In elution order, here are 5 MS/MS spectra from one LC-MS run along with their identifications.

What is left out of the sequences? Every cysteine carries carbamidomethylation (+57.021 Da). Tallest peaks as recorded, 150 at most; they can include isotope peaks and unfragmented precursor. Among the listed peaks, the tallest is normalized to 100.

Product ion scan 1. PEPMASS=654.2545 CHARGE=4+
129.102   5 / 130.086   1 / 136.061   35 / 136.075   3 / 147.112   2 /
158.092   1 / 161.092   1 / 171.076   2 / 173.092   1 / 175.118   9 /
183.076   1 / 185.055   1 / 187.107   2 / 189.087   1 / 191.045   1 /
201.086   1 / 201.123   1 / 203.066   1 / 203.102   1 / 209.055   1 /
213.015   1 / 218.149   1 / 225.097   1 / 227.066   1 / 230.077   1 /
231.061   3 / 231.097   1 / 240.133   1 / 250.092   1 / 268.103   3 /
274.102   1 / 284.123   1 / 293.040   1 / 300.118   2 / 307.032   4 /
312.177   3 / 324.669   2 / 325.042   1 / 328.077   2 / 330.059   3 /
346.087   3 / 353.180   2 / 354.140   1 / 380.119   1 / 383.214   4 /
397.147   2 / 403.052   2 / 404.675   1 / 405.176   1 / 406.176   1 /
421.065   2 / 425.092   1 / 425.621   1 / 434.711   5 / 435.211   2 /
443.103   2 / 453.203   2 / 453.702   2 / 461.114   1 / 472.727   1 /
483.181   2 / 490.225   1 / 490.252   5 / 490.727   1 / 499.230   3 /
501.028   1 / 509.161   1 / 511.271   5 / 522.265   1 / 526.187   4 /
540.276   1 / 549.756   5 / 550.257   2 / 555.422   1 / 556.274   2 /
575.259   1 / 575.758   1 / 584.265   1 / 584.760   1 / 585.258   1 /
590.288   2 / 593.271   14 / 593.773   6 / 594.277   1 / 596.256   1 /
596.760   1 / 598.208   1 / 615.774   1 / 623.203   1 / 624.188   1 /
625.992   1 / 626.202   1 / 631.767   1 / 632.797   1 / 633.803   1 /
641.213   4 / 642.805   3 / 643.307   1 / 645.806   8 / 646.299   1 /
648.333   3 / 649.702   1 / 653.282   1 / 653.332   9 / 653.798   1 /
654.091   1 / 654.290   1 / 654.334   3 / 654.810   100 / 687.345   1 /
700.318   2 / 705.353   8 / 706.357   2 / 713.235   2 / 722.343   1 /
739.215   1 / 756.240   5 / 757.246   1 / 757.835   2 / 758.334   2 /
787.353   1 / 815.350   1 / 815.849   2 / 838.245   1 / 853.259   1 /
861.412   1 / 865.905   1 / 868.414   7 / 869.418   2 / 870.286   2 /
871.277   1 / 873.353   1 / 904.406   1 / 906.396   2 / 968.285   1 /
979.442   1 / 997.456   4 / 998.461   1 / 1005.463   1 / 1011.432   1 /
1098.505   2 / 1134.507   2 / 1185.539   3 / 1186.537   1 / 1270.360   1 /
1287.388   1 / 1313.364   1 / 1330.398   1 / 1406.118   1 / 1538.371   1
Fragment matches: y1 +R (175.118) | y2 +H (312.177) | y3 +A (383.214) | y4 +Q (511.271) | y5 +H (648.333) | y5++ (324.669) | y6 +G (705.353) | y6++ (353.180) | y7 +Y (868.414) | y7++ (434.711) | y8 +E (997.456) | y8++ (499.230) | y9 +T (1098.505) | y9++ (549.756) | y10 +S (1185.539) | y10++ (593.271) | y11++ +V (642.805) | y12++ +D (700.318) | y13++ +D (757.835) | y14++ +D (815.350) | b2 +(carb)-SH (268.103) | b3 +E (397.147) | b4 +E (526.187) | b5 +D (641.213) | b6 +D (756.240) | b7 +N (870.286) | b11 (1330.398) | y1-NH3 (158.092) | y8-H2O (979.442) | y8-H2O++ (490.225) | y10-H2O++ (584.265) | y10-NH3++ (584.760) | b2-H2O (250.092) | b5-H2O (623.203) | b7-NH3 (853.259) | b8-NH3 (968.285) | b11-NH3 (1313.364) | internal ST-CO (161.092) | internal ST-H2O (171.076) | internal VS (187.107) | internal ST (189.087) | internal DD-CO (203.066) | internal TE-CO (203.102) | internal DN (230.077) | internal DD (231.061) | internal TE (231.097) | internal DDD (346.087) | internal DDDD (461.114) | imm Y (136.075) | y7++ 13C (435.211) | y8-H2O++ 13C (490.727) | y9++ 13C (550.257) | y10-NH3++ 13C (585.258) | y10++ 13C (593.773) | y10++ 13C2 (594.277) | y11++ 13C (643.307) | y6 13C (706.357) | b6 13C (757.246) | y13++ 13C (758.334) | y14++ 13C (815.849) | y7 13C (869.418) | y8 13C (998.461) | y10 13C (1186.537)
Best candidate: (carb)-SHEEDDNDDDDVSTEYGHQAHR (confidence 99%)
Error: +0.6 ppm

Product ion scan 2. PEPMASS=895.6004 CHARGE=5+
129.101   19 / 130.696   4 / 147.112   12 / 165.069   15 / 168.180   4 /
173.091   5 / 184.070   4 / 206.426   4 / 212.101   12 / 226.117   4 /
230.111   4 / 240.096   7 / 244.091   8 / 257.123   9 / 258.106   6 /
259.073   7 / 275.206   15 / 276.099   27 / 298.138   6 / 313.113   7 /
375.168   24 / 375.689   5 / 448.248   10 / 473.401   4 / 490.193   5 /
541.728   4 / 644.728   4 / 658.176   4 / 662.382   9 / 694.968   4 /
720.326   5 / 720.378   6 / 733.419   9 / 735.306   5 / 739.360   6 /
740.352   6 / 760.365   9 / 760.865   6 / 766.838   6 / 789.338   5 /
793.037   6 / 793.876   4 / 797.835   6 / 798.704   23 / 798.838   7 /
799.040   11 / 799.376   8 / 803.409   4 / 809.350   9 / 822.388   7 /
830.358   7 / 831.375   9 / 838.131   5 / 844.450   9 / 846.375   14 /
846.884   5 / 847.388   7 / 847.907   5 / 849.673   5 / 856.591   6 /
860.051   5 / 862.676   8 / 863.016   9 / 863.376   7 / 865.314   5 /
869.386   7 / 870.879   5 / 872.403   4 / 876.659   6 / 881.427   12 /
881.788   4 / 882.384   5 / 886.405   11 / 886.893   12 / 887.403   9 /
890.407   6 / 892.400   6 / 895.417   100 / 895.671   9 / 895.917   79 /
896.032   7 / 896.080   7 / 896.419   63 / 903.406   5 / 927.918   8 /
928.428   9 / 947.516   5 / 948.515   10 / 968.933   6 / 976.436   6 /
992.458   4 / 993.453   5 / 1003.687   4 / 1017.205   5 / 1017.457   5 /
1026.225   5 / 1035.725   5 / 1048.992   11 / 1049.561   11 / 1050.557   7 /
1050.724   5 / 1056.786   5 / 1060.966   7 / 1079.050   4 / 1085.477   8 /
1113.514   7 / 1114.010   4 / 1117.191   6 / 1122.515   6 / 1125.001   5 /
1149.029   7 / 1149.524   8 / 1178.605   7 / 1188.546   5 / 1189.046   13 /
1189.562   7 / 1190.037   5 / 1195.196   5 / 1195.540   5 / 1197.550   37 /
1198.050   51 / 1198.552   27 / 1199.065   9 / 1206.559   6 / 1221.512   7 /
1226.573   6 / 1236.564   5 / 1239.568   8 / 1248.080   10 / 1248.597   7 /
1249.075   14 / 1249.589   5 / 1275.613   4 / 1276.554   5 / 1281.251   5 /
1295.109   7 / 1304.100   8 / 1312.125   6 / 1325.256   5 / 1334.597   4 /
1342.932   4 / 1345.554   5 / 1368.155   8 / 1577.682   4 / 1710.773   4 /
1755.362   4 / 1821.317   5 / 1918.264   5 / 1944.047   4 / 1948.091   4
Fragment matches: y1 +K (147.112) | y2 +K (275.206) | y6 (662.382) | y7 +A (733.419) | y9 +SQ (948.515) | y10 +T (1049.561) | y11 +E (1178.605) | y16++ (892.400) | y17++ +A (927.918) | y19++ +NK (1048.992) | y20++ +E (1113.514) | y21++ +A (1149.029) | y22++ +P (1197.550) | y22+++ (798.704) | y23++ +T (1248.080) | y24++ +Q (1312.125) | b2 +M(ox)Q (276.099) | b3 +V (375.168) | b4 +D (490.193) | b19++ (1125.001) | y1-H2O (129.101) | y8-NH3 (844.450) | y22-H2O++ (1188.546) | y22-NH3++ (1189.046) | y23-NH3++ (1239.568) | b2-CH4SO (212.101) | b2-NH3 (259.073) | b13-H2O++ (789.338) | internal QAG (257.123) | internal PAE (298.138) | internal PHVEEQ (720.326) | y22+++ 13C (799.040) | y22+++ 13C2 (799.376) | y17++ 13C (928.428) | y10 13C (1050.557) | y20++ 13C (1114.010) | y21++ 13C (1149.524) | y22++ 13C (1198.050) | y22++ 13C2 (1198.552)
Best candidate: M(ox)QVDQEEPHVEEQQQQTPAENKAESEEMETSQAGSKDKK (confidence 90%)
Error: -3.7 ppm

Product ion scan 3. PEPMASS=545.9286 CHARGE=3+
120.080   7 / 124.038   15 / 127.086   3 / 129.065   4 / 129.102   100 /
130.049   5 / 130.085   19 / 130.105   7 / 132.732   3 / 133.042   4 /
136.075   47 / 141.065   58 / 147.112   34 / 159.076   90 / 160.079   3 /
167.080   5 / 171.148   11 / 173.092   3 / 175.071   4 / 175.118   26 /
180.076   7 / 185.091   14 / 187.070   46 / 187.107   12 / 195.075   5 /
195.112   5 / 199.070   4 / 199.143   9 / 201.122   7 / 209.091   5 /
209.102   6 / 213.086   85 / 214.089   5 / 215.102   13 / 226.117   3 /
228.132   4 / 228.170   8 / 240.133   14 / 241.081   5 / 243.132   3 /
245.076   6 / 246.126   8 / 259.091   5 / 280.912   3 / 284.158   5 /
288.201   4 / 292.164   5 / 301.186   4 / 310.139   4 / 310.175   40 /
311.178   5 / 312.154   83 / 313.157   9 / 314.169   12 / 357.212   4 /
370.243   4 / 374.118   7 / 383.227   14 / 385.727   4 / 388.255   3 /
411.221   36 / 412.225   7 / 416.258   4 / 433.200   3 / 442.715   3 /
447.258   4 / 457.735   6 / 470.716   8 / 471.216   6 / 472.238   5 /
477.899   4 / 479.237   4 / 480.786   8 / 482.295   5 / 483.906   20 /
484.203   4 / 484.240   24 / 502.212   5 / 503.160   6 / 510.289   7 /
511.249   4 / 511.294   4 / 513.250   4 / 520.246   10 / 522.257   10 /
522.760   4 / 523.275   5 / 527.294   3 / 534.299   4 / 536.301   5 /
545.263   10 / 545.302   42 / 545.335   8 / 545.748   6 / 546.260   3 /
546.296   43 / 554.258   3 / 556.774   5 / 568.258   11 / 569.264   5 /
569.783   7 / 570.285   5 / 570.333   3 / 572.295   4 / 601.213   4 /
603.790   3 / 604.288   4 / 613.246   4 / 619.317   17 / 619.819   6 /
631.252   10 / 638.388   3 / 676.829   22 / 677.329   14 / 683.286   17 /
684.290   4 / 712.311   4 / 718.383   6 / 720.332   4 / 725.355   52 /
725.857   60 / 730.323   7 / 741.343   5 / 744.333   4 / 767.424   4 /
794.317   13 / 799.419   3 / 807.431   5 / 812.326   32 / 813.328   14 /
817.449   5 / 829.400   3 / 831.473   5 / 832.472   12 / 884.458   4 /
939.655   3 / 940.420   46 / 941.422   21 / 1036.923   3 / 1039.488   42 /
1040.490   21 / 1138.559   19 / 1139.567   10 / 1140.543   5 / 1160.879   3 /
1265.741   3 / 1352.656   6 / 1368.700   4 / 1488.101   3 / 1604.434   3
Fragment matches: y1 +K (147.112) | y2 +Y (310.175) | y4 +EE (568.258) | y5 +D (683.286) | y6 +E (812.326) | y7 +K (940.420) | y7++ (470.716) | y8 +V (1039.488) | y8++ (520.246) | y9 +V (1138.559) | y9++ (569.783) | y10++ +V (619.317) | y11 +D (1352.656) | y11++ (676.829) | y12++ +P (725.355) | y12+++ (483.906) | b2 +GQ(deam) (187.070) | y1-H2O (129.102) | y1-NH3 (130.085) | y2-H2O (292.164) | y6-H2O (794.317) | a2 (159.076) | internal PDV (312.154) | internal DVV (314.169) | internal VKE (357.212) | internal EDE (374.118) | internal PDVV (411.221) | internal VKED (472.238) | internal KEDE (502.212) | internal EDEE (503.160) | internal PDVVV (510.289) | internal PDVVVK (638.388) | imm Y (136.075) | y1-H2O 13C (130.105) | a2 13C (160.079) | y2 13C (311.178) | internal PDV 13C (313.157) | internal PDVV 13C (412.225) | y7++ 13C (471.216) | y12+++ 13C (484.240) | internal PDVVV 13C (511.294) | y4 13C (569.264) | y9++ 13C (570.285) | y10++ 13C (619.819) | y11++ 13C (677.329) | y5 13C (684.290) | y12++ 13C (725.857) | y6 13C (813.328) | y7 13C (941.422) | y8 13C (1040.490) | y9 13C (1139.567)
Best candidate: GQ(deam)PDVVVKEDEEYK (confidence 99%)
Error: -2.2 ppm

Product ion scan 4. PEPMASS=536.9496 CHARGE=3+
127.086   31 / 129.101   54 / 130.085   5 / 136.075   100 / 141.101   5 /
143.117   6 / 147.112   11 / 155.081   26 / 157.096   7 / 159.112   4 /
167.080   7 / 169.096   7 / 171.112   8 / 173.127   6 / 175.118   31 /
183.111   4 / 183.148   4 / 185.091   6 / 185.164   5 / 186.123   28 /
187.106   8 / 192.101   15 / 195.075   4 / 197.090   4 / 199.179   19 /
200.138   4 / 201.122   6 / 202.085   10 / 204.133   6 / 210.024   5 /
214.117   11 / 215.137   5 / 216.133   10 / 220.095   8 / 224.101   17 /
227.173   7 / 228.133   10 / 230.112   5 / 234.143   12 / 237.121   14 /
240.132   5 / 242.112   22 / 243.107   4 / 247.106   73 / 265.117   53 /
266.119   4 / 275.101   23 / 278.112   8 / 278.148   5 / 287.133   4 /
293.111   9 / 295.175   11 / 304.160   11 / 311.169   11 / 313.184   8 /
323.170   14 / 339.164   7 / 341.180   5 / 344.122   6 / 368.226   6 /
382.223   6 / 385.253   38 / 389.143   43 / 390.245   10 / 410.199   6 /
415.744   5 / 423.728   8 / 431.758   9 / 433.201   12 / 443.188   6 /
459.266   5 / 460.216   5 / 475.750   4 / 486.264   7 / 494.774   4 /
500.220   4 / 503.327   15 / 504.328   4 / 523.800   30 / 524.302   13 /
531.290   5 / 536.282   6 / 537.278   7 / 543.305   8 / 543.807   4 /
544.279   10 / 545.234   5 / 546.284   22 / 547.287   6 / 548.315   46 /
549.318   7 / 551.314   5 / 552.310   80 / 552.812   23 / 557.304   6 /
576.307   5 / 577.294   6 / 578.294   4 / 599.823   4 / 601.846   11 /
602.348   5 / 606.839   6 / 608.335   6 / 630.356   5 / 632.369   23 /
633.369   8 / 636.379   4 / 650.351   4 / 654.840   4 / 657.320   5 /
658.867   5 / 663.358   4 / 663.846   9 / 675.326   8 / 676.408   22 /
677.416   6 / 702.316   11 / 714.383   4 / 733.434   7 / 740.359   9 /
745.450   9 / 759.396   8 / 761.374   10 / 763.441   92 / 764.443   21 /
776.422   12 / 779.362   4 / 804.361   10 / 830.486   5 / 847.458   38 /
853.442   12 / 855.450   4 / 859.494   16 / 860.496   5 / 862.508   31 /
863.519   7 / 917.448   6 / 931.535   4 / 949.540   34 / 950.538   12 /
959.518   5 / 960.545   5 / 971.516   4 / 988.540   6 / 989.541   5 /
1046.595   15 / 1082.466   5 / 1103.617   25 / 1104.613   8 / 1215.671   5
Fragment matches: y1 +R (175.118) | y3 +PL (385.253) | y4 +Y (548.315) | y5 +K (676.408) | y6 +S (763.441) | y6++ (382.223) | y7 +V (862.508) | y7++ (431.758) | y8 +S (949.540) | y9 +P (1046.595) | y9++ (523.800) | y10 +G (1103.617) | y10++ (552.310) | y11++ +V (601.846) | y12++ +N (658.867) | b2 +Q(deam)Y (293.111) | y3-NH3 (368.226) | y4-NH3 (531.290) | y8-H2O (931.535) | y10-H2O++ (543.305) | y12-NH3++ (650.351) | b2-H2O (275.101) | b3-H2O (389.143) | b5-H2O (545.234) | a2 (265.117) | internal GP-CO (127.086) | internal VG-CO (129.101) | internal GP (155.081) | internal VG (157.096) | internal SV-CO (159.112) | internal PS-H2O (167.080) | internal SV-H2O (169.096) | internal PS (185.091) | internal NV-CO (186.123) | internal SV (187.106) | internal NV (214.117) | internal SK (216.133) | internal GPS-H2O (224.101) | internal GPS (242.112) | internal YN (278.112) | internal VGPS (341.180) | imm Y (136.075) | a2 13C (266.119) | y9++ 13C (524.302) | y10-H2O++ 13C (543.807) | y4 13C (549.318) | y10++ 13C (552.812) | y11++ 13C (602.348) | y5 13C (677.416) | y6 13C (764.443) | y7 13C (863.519) | y8 13C (950.538) | y10 13C (1104.613)
Best candidate: Q(deam)YNVGPSVSKYPLR (confidence 98%)
Error: -2.4 ppm

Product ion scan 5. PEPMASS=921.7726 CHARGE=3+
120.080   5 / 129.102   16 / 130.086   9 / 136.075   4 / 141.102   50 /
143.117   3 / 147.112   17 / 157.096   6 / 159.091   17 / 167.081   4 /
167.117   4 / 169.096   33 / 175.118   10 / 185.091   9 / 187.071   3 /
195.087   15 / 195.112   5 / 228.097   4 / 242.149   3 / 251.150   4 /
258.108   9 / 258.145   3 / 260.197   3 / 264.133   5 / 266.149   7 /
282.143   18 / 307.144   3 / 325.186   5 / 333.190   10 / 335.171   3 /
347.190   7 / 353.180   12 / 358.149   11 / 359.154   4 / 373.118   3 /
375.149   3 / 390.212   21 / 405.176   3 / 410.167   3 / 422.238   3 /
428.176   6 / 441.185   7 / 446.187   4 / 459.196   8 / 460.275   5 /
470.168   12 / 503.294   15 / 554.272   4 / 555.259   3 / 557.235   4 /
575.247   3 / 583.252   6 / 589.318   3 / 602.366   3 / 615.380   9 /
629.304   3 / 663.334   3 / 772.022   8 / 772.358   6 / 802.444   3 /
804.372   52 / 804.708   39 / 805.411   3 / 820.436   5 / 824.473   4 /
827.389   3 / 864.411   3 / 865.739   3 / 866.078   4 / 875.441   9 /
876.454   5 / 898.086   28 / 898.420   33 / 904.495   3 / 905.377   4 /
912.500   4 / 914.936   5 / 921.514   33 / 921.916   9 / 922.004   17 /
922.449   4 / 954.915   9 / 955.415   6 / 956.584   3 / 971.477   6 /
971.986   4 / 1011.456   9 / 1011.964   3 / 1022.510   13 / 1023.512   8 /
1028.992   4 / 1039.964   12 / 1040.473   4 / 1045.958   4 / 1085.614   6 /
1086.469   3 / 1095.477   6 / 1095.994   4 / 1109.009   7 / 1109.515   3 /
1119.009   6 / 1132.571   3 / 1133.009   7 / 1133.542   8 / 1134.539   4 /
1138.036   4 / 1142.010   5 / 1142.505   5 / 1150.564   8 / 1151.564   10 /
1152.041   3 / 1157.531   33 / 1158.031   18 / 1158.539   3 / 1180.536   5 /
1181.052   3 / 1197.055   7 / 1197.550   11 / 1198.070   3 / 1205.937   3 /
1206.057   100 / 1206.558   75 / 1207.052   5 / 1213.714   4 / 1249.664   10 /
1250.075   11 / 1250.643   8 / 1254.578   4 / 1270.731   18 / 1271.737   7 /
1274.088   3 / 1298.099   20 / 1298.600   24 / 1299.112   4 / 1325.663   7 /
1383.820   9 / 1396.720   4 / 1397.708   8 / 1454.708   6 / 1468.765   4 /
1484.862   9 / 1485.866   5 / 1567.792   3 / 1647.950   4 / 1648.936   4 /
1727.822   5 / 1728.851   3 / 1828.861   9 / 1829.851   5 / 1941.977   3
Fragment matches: y1 +K (147.112) | y2 +W (333.190) | y3 +G (390.212) | y4 +L (503.294) | y5 +V (602.366) | y7 +SM (820.436) | y11 (1325.663) | y11++ (663.334) | y12 +E (1454.708) | y13 +L (1567.792) | y14 +C (1727.822) | y14++ (864.411) | y15++ +T (914.936) | y16++ +I (971.477) | y17++ +D (1028.992) | y18++ +C (1109.009) | y19++ +P (1157.531) | y20++ +P (1206.057) | y22++ +PS (1298.099) | y22+++ (865.739) | y23+++ +P (898.086) | b2 +AP (169.096) | b3 +P (266.149) | b4 +S (353.180) | y1-H2O (129.102) | y1-NH3 (130.086) | y20-H2O++ (1197.055) | b4-H2O (335.171) | a2 (141.102) | a4 (325.186) | internal PS-CO (157.096) | internal PS-H2O (167.081) | internal PP-CO (167.117) | internal PS (185.091) | internal PP (195.112) | internal PPS-H2O (264.133) | internal PPS (282.143) | internal PCD (373.118) | internal PPCD (470.168) | internal PPCDI (583.252) | imm F (120.080) | imm W (159.091) | y22+++ 13C (866.078) | y23+++ 13C (898.420) | y16++ 13C (971.986) | y18++ 13C (1109.515) | y19++ 13C (1158.031) | y19++ 13C2 (1158.539) | y20-H2O++ 13C (1197.550) | y20++ 13C (1206.558) | y20++ 13C2 (1207.052) | y22++ 13C (1298.600) | y22++ 13C2 (1299.112)
Best candidate: APPSPPCDITCLESFRDSMVLGWK (confidence 99%)
Error: +3.4 ppm

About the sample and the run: The sample comes from Homo sapiens. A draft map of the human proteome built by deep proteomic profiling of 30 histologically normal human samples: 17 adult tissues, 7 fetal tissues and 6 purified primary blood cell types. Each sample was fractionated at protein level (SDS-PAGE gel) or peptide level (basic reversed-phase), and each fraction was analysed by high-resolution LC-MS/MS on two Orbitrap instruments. Experimental condition: clinical group: histologically normal; time: fetal; material: heart; extract: basic reversed-phase peptide fractionation; method: basic reversed-phase fractionation, LTQ Orbitrap Elite; fraction: 18. The protein sample was treated with trypsin for digestion. Fragmentation: HCD.